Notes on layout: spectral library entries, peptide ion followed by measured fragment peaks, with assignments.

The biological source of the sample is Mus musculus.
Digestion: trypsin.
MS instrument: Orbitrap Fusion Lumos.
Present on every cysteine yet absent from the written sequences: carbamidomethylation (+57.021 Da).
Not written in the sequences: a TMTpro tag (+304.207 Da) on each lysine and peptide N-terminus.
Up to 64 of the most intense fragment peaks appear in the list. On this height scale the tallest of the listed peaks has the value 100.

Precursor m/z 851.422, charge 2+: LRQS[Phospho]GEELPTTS
Masse 171.112 Int. 18
Masse 175.118 Int. 11
Masse 181.096 Int. 13
Masse 189.086 Int. 14 (y2-H2O)
Masse 199.107 Int. 28
Masse 203.102 Int. 9
Masse 207.097 Int. 21 (y2)
Masse 230.169 Int. 19
Masse 272.123 Int. 9
Masse 282.144 Int. 24
Masse 305.214 Int. 19 (tag ion)
Masse 369.176 Int. 12
Masse 386.243 Int. 31
Masse 387.187 Int. 8 (y4-H2O)
Masse 388.287 Int. 9
Masse 405.197 Int. 34 (y4)
Masse 414.753 Int. 11
Masse 418.298 Int. 11 (b1)
Masse 451.319 Int. 24
Masse 465.277 Int. 10
Masse 479.274 Int. 21 (b6-H3PO4 2+)
Masse 528.263 Int. 23 (b6 2+)
Masse 529.799 Int. 37
Masse 538.804 Int. 9
Masse 552.801 Int. 27
Masse 574.398 Int. 9 (b2)
Masse 577.336 Int. 9
Masse 578.787 Int. 17
Masse 586.341 Int. 38
Masse 592.784 Int. 60 (b7 2+)
Masse 595.346 Int. 11
Masse 600.338 Int. 48 (b8-H3PO4 2+)
Masse 609.343 Int. 26
Masse 635.329 Int. 20
Masse 648.865 Int. 17 (b9-H3PO4 2+)
Masse 649.326 Int. 22 (b8 2+)
Masse 677.375 Int. 8
Masse 690.383 Int. 18
Masse 699.388 Int. 15 (b10-H3PO4 2+)
Masse 740.906 Int. 8
Masse 751.378 Int. 8
Masse 771.479 Int. 26 (b4-H3PO4)
Masse 793.428 Int. 8
Masse 802.433 Int. 36 (precursor-H3PO4 2+)
Masse 811.439 Int. 15
Masse 957.542 Int. 10 (b6-H3PO4)
Masse 1015.552 Int. 15
Masse 1043.545 Int. 10
Masse 1058.590 Int. 29
Masse 1069.556 Int. 10
Masse 1085.582 Int. 71
Masse 1086.584 Int. 100 (b7-H3PO4)
Masse 1104.595 Int. 24
Masse 1171.673 Int. 55
Masse 1184.563 Int. 12 (b7)
Masse 1189.685 Int. 14
Masse 1199.668 Int. 39 (b8-H3PO4)
Masse 1217.678 Int. 16
Masse 1297.650 Int. 9 (b8)
Masse 1428.718 Int. 22
Masse 1443.720 Int. 20
Masse 1446.733 Int. 18
Masse 1447.736 Int. 51
Masse 1464.744 Int. 15
Certainty: 99%

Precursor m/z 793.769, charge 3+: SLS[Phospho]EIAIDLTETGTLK
Masse 120.080 Int. 29
Masse 136.075 Int. 6
Masse 148.812 Int. 7
Masse 148.822 Int. 9
Masse 148.831 Int. 9
Masse 148.841 Int. 10
Masse 148.850 Int. 19
Masse 148.858 Int. 51
Masse 148.867 Int. 45
Masse 148.878 Int. 32
Masse 148.887 Int. 22
Masse 148.896 Int. 12
Masse 148.906 Int. 11
Masse 148.915 Int. 8
Masse 152.056 Int. 8
Masse 159.063 Int. 6
Masse 201.123 Int. 12 (internal ID-CO)
Masse 213.087 Int. 8
Masse 229.118 Int. 9 (internal ID)
Masse 230.170 Int. 12
Masse 278.245 Int. 7
Masse 300.154 Int. 12 (internal AID)
Masse 305.214 Int. 15 (tag ion)
Masse 312.155 Int. 8
Masse 323.224 Int. 5
Masse 327.783 Int. 6
Masse 352.200 Int. 6
Masse 388.288 Int. 11
Masse 392.245 Int. 6 (b1)
Masse 400.249 Int. 10
Masse 408.742 Int. 12
Masse 443.733 Int. 10
Masse 451.319 Int. 100 (y1)
Masse 457.731 Int. 13
Masse 493.249 Int. 19
Masse 505.330 Int. 7 (b2)
Masse 550.388 Int. 7
Masse 564.403 Int. 24 (y2)
Masse 583.338 Int. 7
Masse 665.451 Int. 12 (y3)
Masse 703.393 Int. 40 (b4-H3PO4)
Masse 714.888 Int. 5
Masse 722.471 Int. 36 (y4)
Masse 757.149 Int. 5
Masse 758.061 Int. 6
Masse 788.482 Int. 52
Masse 801.369 Int. 17 (b4)
Masse 805.508 Int. 12 (y5-H2O)
Masse 816.478 Int. 23 (b5-H3PO4)
Masse 823.520 Int. 19 (y5)
Masse 887.514 Int. 69 (b6-H3PO4)
Masse 904.093 Int. 5
Masse 914.454 Int. 26 (b5)
Masse 952.562 Int. 7 (y6)
Masse 966.470 Int. 6
Masse 985.491 Int. 42 (b6)
Masse 1000.598 Int. 12 (b7-H3PO4)
Masse 1035.595 Int. 6 (y7-H2O)
Masse 1115.623 Int. 17 (b8-H3PO4)
Masse 1179.516 Int. 6
Masse 1213.600 Int. 10 (b8)
Masse 1392.968 Int. 6
Masse 1702.257 Int. 6
Masse 1870.663 Int. 5
Certainty: 99%

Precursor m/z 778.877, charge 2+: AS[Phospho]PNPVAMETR
Masse 110.071 Int. 2
Masse 136.061 Int. 3
Masse 152.056 Int. 4
Masse 169.133 Int. 2
Masse 171.076 Int. 2
Masse 175.119 Int. 11 (y1)
Masse 181.589 Int. 2
Masse 212.102 Int. 2
Masse 230.170 Int. 10
Masse 232.176 Int. 2
Masse 259.140 Int. 3 (y2-NH3)
Masse 268.165 Int. 3 (internal PVA)
Masse 276.166 Int. 16 (y2)
Masse 305.214 Int. 11 (tag ion)
Masse 309.156 Int. 2 (internal PNP)
Masse 323.225 Int. 2
Masse 328.688 Int. 2
Masse 348.256 Int. 5 (a1)
Masse 370.171 Int. 2
Masse 376.251 Int. 12 (b1)
Masse 388.287 Int. 4
Masse 442.728 Int. 2
Masse 445.272 Int. 30 (b2-H3PO4)
Masse 451.319 Int. 7
Masse 463.283 Int. 7
Masse 477.241 Int. 3
Masse 519.223 Int. 2 (y4-NH3)
Masse 536.250 Int. 3 (y4)
Masse 548.372 Int. 2
Masse 574.314 Int. 5
Masse 607.287 Int. 5 (y5)
Masse 643.372 Int. 8
Masse 656.368 Int. 10 (b4-H3PO4)
Masse 671.368 Int. 3
Masse 674.379 Int. 4
Masse 720.882 Int. 7
Masse 738.893 Int. 65
Masse 754.345 Int. 7 (b4)
Masse 786.382 Int. 2 (y7-NH3)
Masse 800.411 Int. 7
Masse 803.407 Int. 14 (y7)
Masse 852.489 Int. 4 (b6-H3PO4)
Masse 900.423 Int. 4 (y8-NH3)
Masse 917.451 Int. 2 (y8)
Masse 923.525 Int. 2 (b7-H3PO4)
Masse 942.499 Int. 3
Masse 943.503 Int. 4
Masse 996.492 Int. 3 (y9-H2O)
Masse 997.476 Int. 2 (y9-NH3)
Masse 1014.503 Int. 56 (y9)
Masse 1083.523 Int. 7 (y10-H3PO4)
Masse 1101.536 Int. 5
Masse 1154.561 Int. 4
Masse 1183.610 Int. 2 (b9-H3PO4)
Masse 1229.605 Int. 6
Masse 1247.617 Int. 2
Masse 1285.627 Int. 21
Masse 1298.631 Int. 17
Masse 1303.647 Int. 100
Masse 1321.660 Int. 52
Masse 1330.639 Int. 11
Masse 1401.624 Int. 3
Masse 1458.768 Int. 61
Masse 2075.952 Int. 3
Certainty: 99%

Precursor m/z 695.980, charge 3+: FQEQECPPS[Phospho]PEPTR
Masse 167.081 Int. 7
Masse 175.119 Int. 11 (y1)
Masse 195.076 Int. 6
Masse 230.170 Int. 11
Masse 240.098 Int. 19 (internal QE-H2O)
Masse 241.082 Int. 22
Masse 258.108 Int. 15 (internal QE)
Masse 264.134 Int. 9
Masse 305.215 Int. 16 (tag ion)
Masse 351.130 Int. 4
Masse 352.114 Int. 6
Masse 356.193 Int. 13 (y3-NH3)
Masse 362.111 Int. 17 (internal PPS[Phospho])
Masse 373.219 Int. 47 (y3)
Masse 376.252 Int. 7
Masse 388.289 Int. 5
Masse 424.288 Int. 16 (a1)
Masse 451.320 Int. 18
Masse 452.283 Int. 93 (b1)
Masse 469.310 Int. 16
Masse 484.251 Int. 6 (y4-H2O)
Masse 548.373 Int. 6
Masse 552.347 Int. 14 (a2)
Masse 580.342 Int. 100 (b2)
Masse 588.207 Int. 7 (internal PPS[Phospho]PE)
Masse 599.315 Int. 90 (y5)
Masse 611.384 Int. 4
Masse 651.311 Int. 5
Masse 668.336 Int. 53 (y6-H3PO4)
Masse 681.389 Int. 14 (a3)
Masse 692.357 Int. 6 (b3-NH3)
Masse 709.384 Int. 81 (b3)
Masse 726.411 Int. 11
Masse 765.389 Int. 94 (y7-H3PO4)
Masse 766.312 Int. 9 (y6)
Masse 783.399 Int. 7
Masse 805.453 Int. 8
Masse 809.447 Int. 9 (a4)
Masse 820.418 Int. 7 (b4-NH3)
Masse 823.464 Int. 5
Masse 832.431 Int. 33
Masse 837.442 Int. 46 (b4)
Masse 844.424 Int. 9
Masse 862.441 Int. 88 (y8-H3PO4)
Masse 863.366 Int. 22 (y7)
Masse 880.452 Int. 30
Masse 938.489 Int. 12 (a5)
Masse 942.408 Int. 5 (y8-H2O)
Masse 949.460 Int. 6 (b5-NH3)
Masse 960.419 Int. 88 (y8)
Masse 966.484 Int. 52 (b5)
Masse 1005.449 Int. 6
Masse 1022.471 Int. 30 (y9-H3PO4)
Masse 1035.506 Int. 9
Masse 1040.482 Int. 6
Masse 1098.520 Int. 15 (a6)
Masse 1126.514 Int. 17 (b6)
Masse 1133.501 Int. 7
Masse 1137.613 Int. 60
Masse 1151.513 Int. 17 (y10-H3PO4)
Masse 1155.624 Int. 7
Masse 1220.750 Int. 5
Masse 1292.735 Int. 70
Masse 1310.745 Int. 14
Certainty: 99%

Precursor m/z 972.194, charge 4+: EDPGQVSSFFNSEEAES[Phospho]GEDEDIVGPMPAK
Masse 120.080 Int. 6 (F immonium)
Masse 141.102 Int. 2 (internal PA-CO)
Masse 153.102 Int. 3
Masse 155.081 Int. 6 (internal PG)
Masse 169.097 Int. 2 (internal PA)
Masse 181.580 Int. 2
Masse 201.105 Int. 5 (internal PM-CO)
Masse 201.123 Int. 1
Masse 229.100 Int. 2 (internal PM)
Masse 230.170 Int. 3
Masse 245.076 Int. 2 (internal ED)
Masse 254.149 Int. 1 (internal VGP)
Masse 256.092 Int. 2
Masse 256.129 Int. 1
Masse 283.140 Int. 4 (internal PGQ)
Masse 286.121 Int. 1 (internal GPM)
Masse 305.214 Int. 3 (tag ion)
Masse 360.103 Int. 3 (internal DED)
Masse 367.124 Int. 3
Masse 371.119 Int. 1
Masse 388.287 Int. 2
Masse 434.256 Int. 7 (b1)
Masse 451.319 Int. 21 (y1)
Masse 482.151 Int. 3
Masse 522.356 Int. 13 (y2)
Masse 549.283 Int. 41 (b2)
Masse 567.205 Int. 2
Masse 571.199 Int. 1
Masse 611.194 Int. 2
Masse 615.189 Int. 3
Masse 618.407 Int. 2
Masse 619.409 Int. 100 (y3)
Masse 629.205 Int. 1
Masse 646.336 Int. 3 (b3)
Masse 682.230 Int. 2
Masse 703.357 Int. 13 (b4)
Masse 708.210 Int. 1
Masse 720.384 Int. 5
Masse 726.220 Int. 4
Masse 744.231 Int. 3
Masse 750.449 Int. 4 (y4)
Masse 797.259 Int. 2
Masse 803.421 Int. 5 (a5)
Masse 815.268 Int. 4
Masse 831.416 Int. 46 (b5)
Masse 847.501 Int. 13 (y5)
Masse 902.488 Int. 2 (a6)
Masse 904.523 Int. 25 (y6)
Masse 926.299 Int. 2
Masse 930.484 Int. 23 (b6)
Masse 944.311 Int. 2
Masse 999.505 Int. 4 (b7-H2O)
Masse 1003.591 Int. 6 (y7)
Masse 1017.516 Int. 9 (b7)
Masse 1068.526 Int. 4
Masse 1086.536 Int. 10 (b8-H2O)
Masse 1104.547 Int. 5 (b8)
Masse 1160.389 Int. 1
Masse 1223.621 Int. 2 (a9)
Masse 1233.603 Int. 4 (b9-H2O)
Masse 1251.615 Int. 7 (b9)
Masse 1398.683 Int. 5 (b10)
Masse 1512.725 Int. 3 (b11)
Masse 1857.838 Int. 1 (b14)
Certainty: 85%
Next best: EDPGQVSSFFNS[Phospho]EEAESGEDEDIVGPMPAK (15%)